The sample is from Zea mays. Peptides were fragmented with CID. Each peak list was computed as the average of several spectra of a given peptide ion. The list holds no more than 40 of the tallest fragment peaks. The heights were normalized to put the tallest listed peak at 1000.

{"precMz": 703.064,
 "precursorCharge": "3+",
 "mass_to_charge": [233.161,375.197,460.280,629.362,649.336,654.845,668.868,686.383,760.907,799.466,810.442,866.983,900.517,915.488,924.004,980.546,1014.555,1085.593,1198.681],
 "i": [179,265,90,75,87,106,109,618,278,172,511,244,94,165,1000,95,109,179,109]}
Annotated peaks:
629.362  y5
686.383  y6
799.466  y7
900.517  y8
1014.555  y9
1085.593  y10
1198.681  y11
760.907  y14^2+
810.442  y15^2+
866.983  y16^2+
924.004  y17^2+
980.546  y18^2+
375.197  b3
654.845  b12^2+
915.488  y17-NH3^2+
233.161  a2
Plausible peptides:
1) FINIVNAHLANTIGNLLNR: 99%
Molecular formula: C94H155N29O26
Cleavages seen: 12 of 18